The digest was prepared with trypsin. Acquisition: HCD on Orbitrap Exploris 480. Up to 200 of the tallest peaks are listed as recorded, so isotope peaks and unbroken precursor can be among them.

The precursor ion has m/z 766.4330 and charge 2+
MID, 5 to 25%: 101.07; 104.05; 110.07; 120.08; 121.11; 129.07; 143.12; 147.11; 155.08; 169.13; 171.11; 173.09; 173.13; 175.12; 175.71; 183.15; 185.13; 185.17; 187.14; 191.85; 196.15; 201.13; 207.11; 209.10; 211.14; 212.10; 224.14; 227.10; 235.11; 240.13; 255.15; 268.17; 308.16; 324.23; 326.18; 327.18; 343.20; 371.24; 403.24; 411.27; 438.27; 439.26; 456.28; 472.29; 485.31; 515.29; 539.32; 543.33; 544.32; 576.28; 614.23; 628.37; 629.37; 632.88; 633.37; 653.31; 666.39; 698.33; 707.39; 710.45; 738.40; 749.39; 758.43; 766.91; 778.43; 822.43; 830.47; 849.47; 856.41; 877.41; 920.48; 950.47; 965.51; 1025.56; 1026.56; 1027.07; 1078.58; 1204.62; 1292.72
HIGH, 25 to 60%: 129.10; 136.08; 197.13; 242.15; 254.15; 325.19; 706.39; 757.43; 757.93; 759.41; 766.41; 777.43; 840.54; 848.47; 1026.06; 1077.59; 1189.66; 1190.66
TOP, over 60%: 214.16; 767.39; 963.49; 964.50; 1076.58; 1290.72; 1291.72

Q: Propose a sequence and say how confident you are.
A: QITLLDAAYATPVR
P(correct): 99%

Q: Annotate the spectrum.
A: 101.07 [a(1)], 136.08 [imm(Y)], 155.08 [internal AT-H2O], 169.13 [internal PV-CO], 173.09 [internal AT], 175.12 [y(1)], 197.13 [internal PV], 207.11 [internal AY-CO], 214.16 [a(2)], 224.14 [b(2)-H2O], 235.11 [internal AY], 242.15 [b(2)], 325.19 [b(3)-H2O], 326.18 [b(3)-NH3], 327.18 [b(3)-NH3 M+1], 343.20 [b(3)], 371.24 [y(3)], 438.27 [b(4)-H2O], 439.26 [b(4)-NH3], 456.28 [b(4)], 472.29 [y(4)], 543.33 [y(5)], 666.39 [b(6)-H2O], 706.39 [y(6)], 707.39 [y(6) M+1], 738.40 [b(7)-NH3], 757.43 [precursor-H2O²⁺], 757.93 [precursor-NH3²⁺], 758.43 [precursor-NH3²⁺ M+1], 759.41 [y(7)-H2O], 777.43 [y(7)], 778.43 [y(7) M+1], 830.47 [y(8)-H2O], 848.47 [y(8)], 963.49 [y(9)], 964.50 [y(9) M+1], 965.51 [y(9) M+2], 1076.58 [y(10)], 1189.66 [y(11)], 1190.66 [y(11) M+1], 1290.72 [y(12)], 1291.72 [y(12) M+1], 1292.72 [y(12) M+2]

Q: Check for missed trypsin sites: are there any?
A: None were missed.

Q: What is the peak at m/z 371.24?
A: m/z 371.24 = y(3); the last 3 residues (PVR), charge 1+.

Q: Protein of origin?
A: M23 family peptidase (C3Y92_12880, A0A4V0YR00, Solidesulfovibrio carbinolicus), residues 71 to 84.